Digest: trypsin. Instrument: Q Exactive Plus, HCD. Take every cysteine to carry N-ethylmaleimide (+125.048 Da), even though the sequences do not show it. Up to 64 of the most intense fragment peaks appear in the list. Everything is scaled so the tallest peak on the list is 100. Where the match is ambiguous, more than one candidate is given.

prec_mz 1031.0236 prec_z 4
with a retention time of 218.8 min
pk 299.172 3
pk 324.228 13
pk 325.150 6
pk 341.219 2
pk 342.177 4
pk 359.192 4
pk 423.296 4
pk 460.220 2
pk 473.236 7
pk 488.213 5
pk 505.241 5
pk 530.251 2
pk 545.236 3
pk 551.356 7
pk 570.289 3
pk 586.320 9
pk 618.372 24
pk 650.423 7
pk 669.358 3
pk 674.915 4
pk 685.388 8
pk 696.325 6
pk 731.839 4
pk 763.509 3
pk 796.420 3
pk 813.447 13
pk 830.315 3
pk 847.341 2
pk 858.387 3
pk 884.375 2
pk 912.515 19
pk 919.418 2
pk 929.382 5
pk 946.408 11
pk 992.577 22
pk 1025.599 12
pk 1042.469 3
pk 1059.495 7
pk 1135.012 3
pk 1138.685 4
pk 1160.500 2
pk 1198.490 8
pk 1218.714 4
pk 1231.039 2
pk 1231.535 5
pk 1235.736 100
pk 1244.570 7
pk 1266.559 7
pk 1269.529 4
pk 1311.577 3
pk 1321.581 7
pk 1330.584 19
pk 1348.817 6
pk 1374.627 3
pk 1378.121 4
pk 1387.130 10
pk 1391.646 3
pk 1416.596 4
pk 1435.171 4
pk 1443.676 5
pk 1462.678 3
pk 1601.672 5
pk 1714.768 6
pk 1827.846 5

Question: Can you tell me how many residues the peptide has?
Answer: The peptide has 37 residues.

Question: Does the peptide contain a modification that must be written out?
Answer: No modification to report.

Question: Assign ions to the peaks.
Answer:
m/z 359.192: y3 +DPK
m/z 473.236: y4 +N
m/z 586.320: y5 +I
m/z 685.388: y6 +V
m/z 813.447: y7 +Q
m/z 912.515: y8 +V
m/z 1025.599: y9 +L
m/z 1138.685: y10 +L
m/z 1235.736: y11 +P
m/z 618.372: y11²⁺
m/z 1348.817: y12 +I
m/z 674.915: y12²⁺
m/z 342.177: b4
m/z 505.241: b5 +Y
m/z 847.341: b8 +GCG
m/z 946.408: b9 +V
m/z 1059.495: b10 +L
m/z 1244.570: b12 +GQ
m/z 1391.646: b13 +F
m/z 1462.678: b14 +A
m/z 1231.039: b22²⁺
m/z 1266.559: b23²⁺ +A
m/z 1330.584: b24²⁺ +Q
m/z 1387.130: b25²⁺ +I
m/z 1443.676: b26²⁺ +I
m/z 796.420: y7-NH3
m/z 1218.714: y11-NH3
m/z 325.150: b4-NH3
m/z 488.213: b5-NH3
m/z 545.236: b6-NH3
m/z 830.315: b8-NH3
m/z 929.382: b9-NH3
m/z 1042.469: b10-NH3
m/z 1374.627: b13-NH3
m/z 1321.581: b24-H2O²⁺
m/z 1378.121: b25-H2O²⁺
m/z 1435.171: b26-NH3²⁺
m/z 299.172: internal-LGQ
m/z 324.228: internal-IIP
m/z 341.219: internal-LVQ
m/z 423.296: internal-PLLV
m/z 551.356: internal-PLLVQ
m/z 650.423: internal-PLLVQV
m/z 1231.535: b22²⁺ isotope

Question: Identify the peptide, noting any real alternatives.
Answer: QAAAYGCGVLGQFAGEQFAHTCAQIIPLLVQVINDPK
Conf.: 0.99

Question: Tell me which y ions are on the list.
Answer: y3, y4, y5, y6, y7, y8, y9, y10, y11 and y12.

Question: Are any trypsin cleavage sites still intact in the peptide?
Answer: The peptide contains none.

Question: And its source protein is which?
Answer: FI07923p (Karybeta3, Q9VN44), residues 924 to 960.

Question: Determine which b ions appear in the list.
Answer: b4, b5, b8, b9, b10, b12, b13, b14, b22, b23, b24, b25 and b26.